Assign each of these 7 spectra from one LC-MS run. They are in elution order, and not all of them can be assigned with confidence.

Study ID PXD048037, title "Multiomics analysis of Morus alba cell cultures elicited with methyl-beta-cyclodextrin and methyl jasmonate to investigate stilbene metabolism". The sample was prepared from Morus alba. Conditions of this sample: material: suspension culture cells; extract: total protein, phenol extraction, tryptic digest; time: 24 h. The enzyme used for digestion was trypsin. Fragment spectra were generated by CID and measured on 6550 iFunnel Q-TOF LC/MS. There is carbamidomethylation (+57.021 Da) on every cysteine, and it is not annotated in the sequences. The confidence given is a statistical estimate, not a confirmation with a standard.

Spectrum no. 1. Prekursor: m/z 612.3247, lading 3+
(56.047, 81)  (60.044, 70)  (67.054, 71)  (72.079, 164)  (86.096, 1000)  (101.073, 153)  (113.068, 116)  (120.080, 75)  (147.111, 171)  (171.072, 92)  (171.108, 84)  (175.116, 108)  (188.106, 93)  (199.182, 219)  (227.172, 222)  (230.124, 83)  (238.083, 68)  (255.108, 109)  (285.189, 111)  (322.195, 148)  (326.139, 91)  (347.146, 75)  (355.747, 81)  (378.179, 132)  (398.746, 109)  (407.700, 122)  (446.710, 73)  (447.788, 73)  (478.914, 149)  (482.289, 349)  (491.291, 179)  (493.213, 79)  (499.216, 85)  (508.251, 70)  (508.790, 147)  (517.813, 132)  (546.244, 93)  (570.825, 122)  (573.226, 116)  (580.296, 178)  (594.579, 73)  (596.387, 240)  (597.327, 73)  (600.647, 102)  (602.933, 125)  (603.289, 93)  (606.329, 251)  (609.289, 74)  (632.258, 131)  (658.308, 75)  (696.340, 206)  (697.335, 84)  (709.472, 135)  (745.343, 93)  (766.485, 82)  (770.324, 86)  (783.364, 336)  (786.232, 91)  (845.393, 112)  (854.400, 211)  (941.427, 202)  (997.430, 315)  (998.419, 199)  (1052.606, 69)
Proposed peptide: RVGLIGLGQSASSTADFR
Probability correct: 0.90
Other candidates: none
Bonds covered: 10 of 17; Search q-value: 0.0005
Ion assignments:
(56.047, 81) [unassigned]  (60.044, 70) [immonium S]  (67.054, 71) [unassigned]  (72.079, 164) [immonium V]  (86.096, 1000) [immonium L/I]  (101.073, 153) [unassigned]  (113.068, 116) [unassigned]  (120.080, 75) [b2-NH3²⁺]  (147.111, 171) [unassigned]  (171.072, 92) [unassigned]  (171.108, 84) [unassigned]  (175.116, 108) [y1]  (188.106, 93) [unassigned]  (199.182, 219) [unassigned]  (227.172, 222) [unassigned]  (230.124, 83) [unassigned]  (238.083, 68) [unassigned]  (255.108, 109) [unassigned]  (285.189, 111) [unassigned]  (322.195, 148) [unassigned]  (326.139, 91) [unassigned]  (347.146, 75) [unassigned]  (355.747, 81) [unassigned]  (378.179, 132) [unassigned]  (398.746, 109) [unassigned]  (407.700, 122) [unassigned]  (446.710, 73) [unassigned]  (447.788, 73) [b9²⁺]  (478.914, 149) [unassigned]  (482.289, 349) [b10-H2O²⁺]  (491.291, 179) [b10²⁺]  (493.213, 79) [unassigned]  (499.216, 85) [unassigned]  (508.251, 70) [y4]  (508.790, 147) [unassigned]  (517.813, 132) [b11-H2O²⁺]  (546.244, 93) [unassigned]  (570.825, 122) [unassigned]  (573.226, 116) [unassigned]  (580.296, 178) [unassigned]  (594.579, 73) [unassigned]  (596.387, 240) [b6]  (597.327, 73) [unassigned]  (600.647, 102) [unassigned]  (602.933, 125) [unassigned]  (603.289, 93) [unassigned]  (606.329, 251) [prec-H2O³⁺]  (609.289, 74) [y5]  (632.258, 131) [unassigned]  (658.308, 75) [unassigned]  (696.340, 206) [y6]  (697.335, 84) [unassigned]  (709.472, 135) [b7]  (745.343, 93) [unassigned]  (766.485, 82) [b8]  (770.324, 86) [unassigned]  (783.364, 336) [y7]  (786.232, 91) [unassigned]  (845.393, 112) [unassigned]  (854.400, 211) [y8]  (941.427, 202) [y9]  (997.430, 315) [unassigned]  (998.419, 199) [unassigned]  (1052.606, 69) [b11]

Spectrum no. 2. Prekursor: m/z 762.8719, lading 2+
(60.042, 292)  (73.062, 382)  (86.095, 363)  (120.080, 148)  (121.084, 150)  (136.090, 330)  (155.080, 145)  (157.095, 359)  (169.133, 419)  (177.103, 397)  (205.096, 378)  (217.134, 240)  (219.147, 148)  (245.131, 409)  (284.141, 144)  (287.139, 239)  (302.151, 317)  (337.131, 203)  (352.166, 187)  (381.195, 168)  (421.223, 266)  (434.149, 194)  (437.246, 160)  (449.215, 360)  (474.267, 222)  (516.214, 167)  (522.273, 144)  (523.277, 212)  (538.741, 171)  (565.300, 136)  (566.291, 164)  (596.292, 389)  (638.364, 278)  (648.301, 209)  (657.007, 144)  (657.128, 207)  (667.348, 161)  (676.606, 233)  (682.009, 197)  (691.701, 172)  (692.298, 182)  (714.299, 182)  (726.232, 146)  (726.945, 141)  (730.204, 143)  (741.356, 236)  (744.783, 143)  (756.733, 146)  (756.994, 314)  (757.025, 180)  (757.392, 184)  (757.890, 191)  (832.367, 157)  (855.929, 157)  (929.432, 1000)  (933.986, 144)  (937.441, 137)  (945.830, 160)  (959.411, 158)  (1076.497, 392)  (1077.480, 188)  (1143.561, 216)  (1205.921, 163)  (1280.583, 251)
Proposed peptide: LMGFFPNEDEVAR
Probability correct: 0.90
Other candidates: none
Bonds covered: 6 of 12; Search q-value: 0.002
Ion assignments:
(60.042, 292) [unassigned]  (73.062, 382) [unassigned]  (86.095, 363) [immonium L/I]  (120.080, 148) [immonium F]  (121.084, 150) [unassigned]  (136.090, 330) [unassigned]  (155.080, 145) [unassigned]  (157.095, 359) [unassigned]  (169.133, 419) [unassigned]  (177.103, 397) [unassigned]  (205.096, 378) [unassigned]  (217.134, 240) [a2]  (219.147, 148) [unassigned]  (245.131, 409) [b2]  (284.141, 144) [b3-H2O]  (287.139, 239) [unassigned]  (302.151, 317) [b3]  (337.131, 203) [unassigned]  (352.166, 187) [int GFF]  (381.195, 168) [unassigned]  (421.223, 266) [a4]  (434.149, 194) [unassigned]  (437.246, 160) [unassigned]  (449.215, 360) [b4]  (474.267, 222) [y4]  (516.214, 167) [unassigned]  (522.273, 144) [unassigned]  (523.277, 212) [unassigned]  (538.741, 171) [unassigned]  (565.300, 136) [unassigned]  (566.291, 164) [unassigned]  (596.292, 389) [b5]  (638.364, 278) [unassigned]  (648.301, 209) [unassigned]  (657.007, 144) [unassigned]  (657.128, 207) [unassigned]  (667.348, 161) [unassigned]  (676.606, 233) [unassigned]  (682.009, 197) [unassigned]  (691.701, 172) [unassigned]  (692.298, 182) [unassigned]  (714.299, 182) [unassigned]  (726.232, 146) [unassigned]  (726.945, 141) [unassigned]  (730.204, 143) [unassigned]  (741.356, 236) [unassigned]  (744.783, 143) [unassigned]  (756.733, 146) [unassigned]  (756.994, 314) [unassigned]  (757.025, 180) [unassigned]  (757.392, 184) [unassigned]  (757.890, 191) [unassigned]  (832.367, 157) [y7]  (855.929, 157) [unassigned]  (929.432, 1000) [y8]  (933.986, 144) [unassigned]  (937.441, 137) [unassigned]  (945.830, 160) [unassigned]  (959.411, 158) [unassigned]  (1076.497, 392) [y9]  (1077.480, 188) [unassigned]  (1143.561, 216) [unassigned]  (1205.921, 163) [unassigned]  (1280.583, 251) [y11]

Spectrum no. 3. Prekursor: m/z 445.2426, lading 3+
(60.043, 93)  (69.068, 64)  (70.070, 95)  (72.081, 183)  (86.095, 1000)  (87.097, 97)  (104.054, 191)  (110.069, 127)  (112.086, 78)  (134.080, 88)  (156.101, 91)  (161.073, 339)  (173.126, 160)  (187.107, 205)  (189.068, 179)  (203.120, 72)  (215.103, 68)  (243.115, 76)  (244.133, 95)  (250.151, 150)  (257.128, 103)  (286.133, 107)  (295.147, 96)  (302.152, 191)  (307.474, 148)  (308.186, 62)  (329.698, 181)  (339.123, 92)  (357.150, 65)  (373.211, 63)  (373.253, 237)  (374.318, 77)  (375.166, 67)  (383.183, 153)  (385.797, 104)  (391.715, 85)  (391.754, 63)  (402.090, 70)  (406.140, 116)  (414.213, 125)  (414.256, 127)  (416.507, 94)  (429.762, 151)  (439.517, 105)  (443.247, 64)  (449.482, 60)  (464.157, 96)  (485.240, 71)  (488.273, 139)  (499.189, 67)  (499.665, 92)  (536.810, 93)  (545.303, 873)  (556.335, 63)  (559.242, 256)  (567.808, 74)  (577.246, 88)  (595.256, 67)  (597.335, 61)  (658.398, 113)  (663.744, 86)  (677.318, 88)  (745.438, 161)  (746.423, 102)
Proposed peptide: GMIGMVSIGDVVR
Probability correct: 0.90
Other candidates: none
Bonds covered: 7 of 12; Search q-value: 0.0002
Ion assignments:
(60.043, 93) [immonium S]  (69.068, 64) [unassigned]  (70.070, 95) [unassigned]  (72.081, 183) [immonium V]  (86.095, 1000) [immonium L/I]  (87.097, 97) [immonium L/I+i]  (104.054, 191) [immonium M]  (110.069, 127) [unassigned]  (112.086, 78) [immonium R-NH3]  (134.080, 88) [unassigned]  (156.101, 91) [unassigned]  (161.073, 339) [a2]  (173.126, 160) [unassigned]  (187.107, 205) [int VS]  (189.068, 179) [b2]  (203.120, 72) [unassigned]  (215.103, 68) [int DV]  (243.115, 76) [unassigned]  (244.133, 95) [unassigned]  (250.151, 150) [unassigned]  (257.128, 103) [unassigned]  (286.133, 107) [unassigned]  (295.147, 96) [unassigned]  (302.152, 191) [b3]  (307.474, 148) [unassigned]  (308.186, 62) [unassigned]  (329.698, 181) [y6²⁺]  (339.123, 92) [unassigned]  (357.150, 65) [unassigned]  (373.211, 63) [y7²⁺]  (373.253, 237) [y3]  (374.318, 77) [unassigned]  (375.166, 67) [int GMVS]  (383.183, 153) [unassigned]  (385.797, 104) [unassigned]  (391.715, 85) [unassigned]  (391.754, 63) [unassigned]  (402.090, 70) [unassigned]  (406.140, 116) [unassigned]  (414.213, 125) [unassigned]  (414.256, 127) [unassigned]  (416.507, 94) [unassigned]  (429.762, 151) [unassigned]  (439.517, 105) [unassigned]  (443.247, 64) [unassigned]  (449.482, 60) [unassigned]  (464.157, 96) [unassigned]  (485.240, 71) [unassigned]  (488.273, 139) [y9²⁺]  (499.189, 67) [unassigned]  (499.665, 92) [unassigned]  (536.810, 93) [unassigned]  (545.303, 873) [y5]  (556.335, 63) [unassigned]  (559.242, 256) [unassigned]  (567.808, 74) [unassigned]  (577.246, 88) [unassigned]  (595.256, 67) [unassigned]  (597.335, 61) [unassigned]  (658.398, 113) [y6]  (663.744, 86) [unassigned]  (677.318, 88) [unassigned]  (745.438, 161) [unassigned]  (746.423, 102) [unassigned]

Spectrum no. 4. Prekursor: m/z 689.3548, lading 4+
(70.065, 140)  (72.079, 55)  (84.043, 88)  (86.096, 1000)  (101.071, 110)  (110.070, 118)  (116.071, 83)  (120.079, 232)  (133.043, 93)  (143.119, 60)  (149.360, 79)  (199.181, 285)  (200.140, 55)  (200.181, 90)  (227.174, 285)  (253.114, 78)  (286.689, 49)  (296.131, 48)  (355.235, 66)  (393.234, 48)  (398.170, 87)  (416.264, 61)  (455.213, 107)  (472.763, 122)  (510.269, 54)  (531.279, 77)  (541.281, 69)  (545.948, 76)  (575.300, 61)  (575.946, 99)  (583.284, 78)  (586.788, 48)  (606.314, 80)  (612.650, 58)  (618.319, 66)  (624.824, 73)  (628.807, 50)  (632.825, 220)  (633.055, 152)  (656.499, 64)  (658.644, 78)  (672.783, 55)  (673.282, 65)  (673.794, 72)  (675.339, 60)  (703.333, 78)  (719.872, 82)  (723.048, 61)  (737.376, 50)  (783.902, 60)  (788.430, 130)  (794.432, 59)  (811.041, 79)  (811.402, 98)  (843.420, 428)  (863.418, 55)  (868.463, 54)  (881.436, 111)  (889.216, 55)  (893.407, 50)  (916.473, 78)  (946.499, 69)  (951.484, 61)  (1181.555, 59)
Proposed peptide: ILPADSEHSAIFQCIQGLSDGALRR
Probability correct: 0.60
Other candidates: none
Ion assignments:
(70.065, 140) [immonium P]  (72.079, 55) [unassigned]  (84.043, 88) [immonium E-H2O]  (86.096, 1000) [immonium L/I]  (101.071, 110) [immonium Q]  (110.070, 118) [immonium H]  (116.071, 83) [unassigned]  (120.079, 232) [immonium F]  (133.043, 93) [immonium C(cam)]  (143.119, 60) [unassigned]  (149.360, 79) [unassigned]  (199.181, 285) [a2]  (200.140, 55) [unassigned]  (200.181, 90) [unassigned]  (227.174, 285) [b2]  (253.114, 78) [unassigned]  (286.689, 49) [y5²⁺]  (296.131, 48) [unassigned]  (355.235, 66) [unassigned]  (393.234, 48) [unassigned]  (398.170, 87) [unassigned]  (416.264, 61) [unassigned]  (455.213, 107) [unassigned]  (472.763, 122) [y9²⁺]  (510.269, 54) [unassigned]  (531.279, 77) [unassigned]  (541.281, 69) [unassigned]  (545.948, 76) [unassigned]  (575.300, 61) [unassigned]  (575.946, 99) [unassigned]  (583.284, 78) [unassigned]  (586.788, 48) [unassigned]  (606.314, 80) [unassigned]  (612.650, 58) [unassigned]  (618.319, 66) [unassigned]  (624.824, 73) [unassigned]  (628.807, 50) [unassigned]  (632.825, 220) [unassigned]  (633.055, 152) [unassigned]  (656.499, 64) [unassigned]  (658.644, 78) [unassigned]  (672.783, 55) [unassigned]  (673.282, 65) [unassigned]  (673.794, 72) [unassigned]  (675.339, 60) [unassigned]  (703.333, 78) [unassigned]  (719.872, 82) [unassigned]  (723.048, 61) [unassigned]  (737.376, 50) [y13²⁺]  (783.902, 60) [unassigned]  (788.430, 130) [unassigned]  (794.432, 59) [unassigned]  (811.041, 79) [unassigned]  (811.402, 98) [unassigned]  (843.420, 428) [y23³⁺]  (863.418, 55) [b8]  (868.463, 54) [unassigned]  (881.436, 111) [unassigned]  (889.216, 55) [unassigned]  (893.407, 50) [unassigned]  (916.473, 78) [unassigned]  (946.499, 69) [y17²⁺]  (951.484, 61) [unassigned]  (1181.555, 59) [unassigned]

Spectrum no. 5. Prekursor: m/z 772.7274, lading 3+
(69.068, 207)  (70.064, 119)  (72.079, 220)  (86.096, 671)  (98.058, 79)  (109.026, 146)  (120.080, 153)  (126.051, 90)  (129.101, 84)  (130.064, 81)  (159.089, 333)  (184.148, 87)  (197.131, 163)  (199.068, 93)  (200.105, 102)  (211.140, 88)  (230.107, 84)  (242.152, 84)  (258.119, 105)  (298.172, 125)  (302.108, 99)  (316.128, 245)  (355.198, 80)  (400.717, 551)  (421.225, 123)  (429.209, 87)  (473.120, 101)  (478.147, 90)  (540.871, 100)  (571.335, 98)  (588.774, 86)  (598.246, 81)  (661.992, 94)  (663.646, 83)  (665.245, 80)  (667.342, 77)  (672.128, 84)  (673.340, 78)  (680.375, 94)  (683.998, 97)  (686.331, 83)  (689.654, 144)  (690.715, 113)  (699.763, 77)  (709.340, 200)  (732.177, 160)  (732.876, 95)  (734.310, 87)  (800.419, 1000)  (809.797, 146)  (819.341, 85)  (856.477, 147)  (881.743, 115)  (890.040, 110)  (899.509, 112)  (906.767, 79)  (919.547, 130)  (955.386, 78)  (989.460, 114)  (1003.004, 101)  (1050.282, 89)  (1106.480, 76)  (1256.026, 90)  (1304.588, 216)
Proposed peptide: GIAAQDSGAFAWEIVPVEVSGGR
Probability correct: 0.60
Other candidates: none
Ion assignments:
(69.068, 207) [unassigned]  (70.064, 119) [immonium P]  (72.079, 220) [immonium V]  (86.096, 671) [immonium L/I]  (98.058, 79) [unassigned]  (109.026, 146) [unassigned]  (120.080, 153) [immonium F]  (126.051, 90) [unassigned]  (129.101, 84) [unassigned]  (130.064, 81) [unassigned]  (159.089, 333) [immonium W]  (184.148, 87) [unassigned]  (197.131, 163) [unassigned]  (199.068, 93) [unassigned]  (200.105, 102) [unassigned]  (211.140, 88) [unassigned]  (230.107, 84) [unassigned]  (242.152, 84) [b3]  (258.119, 105) [unassigned]  (298.172, 125) [unassigned]  (302.108, 99) [unassigned]  (316.128, 245) [unassigned]  (355.198, 80) [unassigned]  (400.717, 551) [y8²⁺]  (421.225, 123) [unassigned]  (429.209, 87) [int WEI]  (473.120, 101) [unassigned]  (478.147, 90) [unassigned]  (540.871, 100) [unassigned]  (571.335, 98) [unassigned]  (588.774, 86) [unassigned]  (598.246, 81) [unassigned]  (661.992, 94) [unassigned]  (663.646, 83) [unassigned]  (665.245, 80) [unassigned]  (667.342, 77) [unassigned]  (672.128, 84) [unassigned]  (673.340, 78) [unassigned]  (680.375, 94) [unassigned]  (683.998, 97) [unassigned]  (686.331, 83) [unassigned]  (689.654, 144) [unassigned]  (690.715, 113) [unassigned]  (699.763, 77) [unassigned]  (709.340, 200) [unassigned]  (732.177, 160) [unassigned]  (732.876, 95) [unassigned]  (734.310, 87) [unassigned]  (800.419, 1000) [y8]  (809.797, 146) [unassigned]  (819.341, 85) [unassigned]  (856.477, 147) [unassigned]  (881.743, 115) [unassigned]  (890.040, 110) [unassigned]  (899.509, 112) [y9]  (906.767, 79) [unassigned]  (919.547, 130) [unassigned]  (955.386, 78) [unassigned]  (989.460, 114) [b11]  (1003.004, 101) [unassigned]  (1050.282, 89) [unassigned]  (1106.480, 76) [unassigned]  (1256.026, 90) [unassigned]  (1304.588, 216) [b13]

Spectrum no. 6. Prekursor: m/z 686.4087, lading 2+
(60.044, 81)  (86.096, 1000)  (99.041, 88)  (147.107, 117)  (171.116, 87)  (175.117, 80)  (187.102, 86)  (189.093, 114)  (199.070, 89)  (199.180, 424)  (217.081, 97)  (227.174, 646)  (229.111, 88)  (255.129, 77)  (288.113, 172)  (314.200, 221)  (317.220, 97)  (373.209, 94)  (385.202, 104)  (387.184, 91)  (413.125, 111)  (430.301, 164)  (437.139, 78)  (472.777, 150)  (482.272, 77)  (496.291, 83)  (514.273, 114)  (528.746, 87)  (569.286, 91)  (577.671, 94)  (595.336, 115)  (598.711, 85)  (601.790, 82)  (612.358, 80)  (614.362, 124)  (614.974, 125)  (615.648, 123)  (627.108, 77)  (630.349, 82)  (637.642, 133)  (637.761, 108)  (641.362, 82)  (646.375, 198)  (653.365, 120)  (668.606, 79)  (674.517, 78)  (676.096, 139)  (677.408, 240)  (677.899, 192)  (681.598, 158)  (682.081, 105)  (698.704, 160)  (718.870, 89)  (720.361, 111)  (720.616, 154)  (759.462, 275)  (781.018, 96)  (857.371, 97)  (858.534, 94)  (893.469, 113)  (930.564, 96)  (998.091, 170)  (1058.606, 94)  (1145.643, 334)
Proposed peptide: LLSEAVLESIIGK
Probability correct: 0.99
Other candidates: none
Bonds covered: 7 of 12; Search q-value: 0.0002
Ion assignments:
(60.044, 81) [immonium S]  (86.096, 1000) [immonium L/I]  (99.041, 88) [unassigned]  (147.107, 117) [unassigned]  (171.116, 87) [unassigned]  (175.117, 80) [unassigned]  (187.102, 86) [unassigned]  (189.093, 114) [unassigned]  (199.070, 89) [int SE-H2O]  (199.180, 424) [a2]  (217.081, 97) [int SE]  (227.174, 646) [b2]  (229.111, 88) [unassigned]  (255.129, 77) [unassigned]  (288.113, 172) [unassigned]  (314.200, 221) [unassigned]  (317.220, 97) [y3]  (373.209, 94) [unassigned]  (385.202, 104) [unassigned]  (387.184, 91) [int SEAV]  (413.125, 111) [unassigned]  (430.301, 164) [y4]  (437.139, 78) [unassigned]  (472.777, 150) [unassigned]  (482.272, 77) [unassigned]  (496.291, 83) [unassigned]  (514.273, 114) [unassigned]  (528.746, 87) [unassigned]  (569.286, 91) [unassigned]  (577.671, 94) [unassigned]  (595.336, 115) [b6-H2O]  (598.711, 85) [unassigned]  (601.790, 82) [unassigned]  (612.358, 80) [unassigned]  (614.362, 124) [unassigned]  (614.974, 125) [unassigned]  (615.648, 123) [unassigned]  (627.108, 77) [unassigned]  (630.349, 82) [unassigned]  (637.642, 133) [unassigned]  (637.761, 108) [unassigned]  (641.362, 82) [unassigned]  (646.375, 198) [y6]  (653.365, 120) [unassigned]  (668.606, 79) [unassigned]  (674.517, 78) [unassigned]  (676.096, 139) [unassigned]  (677.408, 240) [prec-H2O²⁺]  (677.899, 192) [prec-NH3²⁺]  (681.598, 158) [unassigned]  (682.081, 105) [unassigned]  (698.704, 160) [unassigned]  (718.870, 89) [unassigned]  (720.361, 111) [unassigned]  (720.616, 154) [unassigned]  (759.462, 275) [y7]  (781.018, 96) [unassigned]  (857.371, 97) [unassigned]  (858.534, 94) [y8]  (893.469, 113) [unassigned]  (930.564, 96) [unassigned]  (998.091, 170) [unassigned]  (1058.606, 94) [y10]  (1145.643, 334) [y11]

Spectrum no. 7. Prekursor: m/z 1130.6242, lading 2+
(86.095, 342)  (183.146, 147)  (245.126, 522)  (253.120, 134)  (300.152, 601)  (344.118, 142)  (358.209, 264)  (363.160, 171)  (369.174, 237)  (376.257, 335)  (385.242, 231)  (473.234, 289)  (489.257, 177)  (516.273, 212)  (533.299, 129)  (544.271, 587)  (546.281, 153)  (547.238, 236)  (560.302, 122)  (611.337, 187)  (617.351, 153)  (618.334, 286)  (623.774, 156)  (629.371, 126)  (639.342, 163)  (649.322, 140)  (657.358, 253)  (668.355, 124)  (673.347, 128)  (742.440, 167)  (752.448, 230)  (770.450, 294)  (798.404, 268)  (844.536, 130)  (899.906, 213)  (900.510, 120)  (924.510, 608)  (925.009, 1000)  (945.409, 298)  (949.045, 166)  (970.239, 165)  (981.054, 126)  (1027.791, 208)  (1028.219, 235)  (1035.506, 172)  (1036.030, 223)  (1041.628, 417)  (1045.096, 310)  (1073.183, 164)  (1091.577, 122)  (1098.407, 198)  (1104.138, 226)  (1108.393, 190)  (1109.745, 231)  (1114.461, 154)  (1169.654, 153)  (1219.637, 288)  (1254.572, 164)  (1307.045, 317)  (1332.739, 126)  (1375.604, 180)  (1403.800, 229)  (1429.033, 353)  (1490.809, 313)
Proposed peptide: IADLPFLSAYQPTIIDLIEK
Probability correct: 0.90
Other candidates: none
Bonds covered: 8 of 19; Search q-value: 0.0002
Ion assignments:
(86.095, 342) [immonium L/I]  (183.146, 147) [unassigned]  (245.126, 522) [unassigned]  (253.120, 134) [unassigned]  (300.152, 601) [b3]  (344.118, 142) [unassigned]  (358.209, 264) [unassigned]  (363.160, 171) [unassigned]  (369.174, 237) [unassigned]  (376.257, 335) [unassigned]  (385.242, 231) [unassigned]  (473.234, 289) [unassigned]  (489.257, 177) [unassigned]  (516.273, 212) [unassigned]  (533.299, 129) [unassigned]  (544.271, 587) [unassigned]  (546.281, 153) [unassigned]  (547.238, 236) [unassigned]  (560.302, 122) [unassigned]  (611.337, 187) [unassigned]  (617.351, 153) [y5]  (618.334, 286) [unassigned]  (623.774, 156) [unassigned]  (629.371, 126) [a6]  (639.342, 163) [unassigned]  (649.322, 140) [unassigned]  (657.358, 253) [b6]  (668.355, 124) [unassigned]  (673.347, 128) [unassigned]  (742.440, 167) [unassigned]  (752.448, 230) [unassigned]  (770.450, 294) [b7]  (798.404, 268) [unassigned]  (844.536, 130) [unassigned]  (899.906, 213) [unassigned]  (900.510, 120) [unassigned]  (924.510, 608) [y16²⁺]  (925.009, 1000) [y16²⁺+i]  (945.409, 298) [unassigned]  (949.045, 166) [unassigned]  (970.239, 165) [unassigned]  (981.054, 126) [y17²⁺]  (1027.791, 208) [unassigned]  (1028.219, 235) [unassigned]  (1035.506, 172) [unassigned]  (1036.030, 223) [unassigned]  (1041.628, 417) [y9]  (1045.096, 310) [unassigned]  (1073.183, 164) [unassigned]  (1091.577, 122) [b10]  (1098.407, 198) [unassigned]  (1104.138, 226) [unassigned]  (1108.393, 190) [unassigned]  (1109.745, 231) [unassigned]  (1114.461, 154) [unassigned]  (1169.654, 153) [unassigned]  (1219.637, 288) [b11]  (1254.572, 164) [unassigned]  (1307.045, 317) [unassigned]  (1332.739, 126) [y11]  (1375.604, 180) [unassigned]  (1403.800, 229) [unassigned]  (1429.033, 353) [unassigned]  (1490.809, 313) [y13]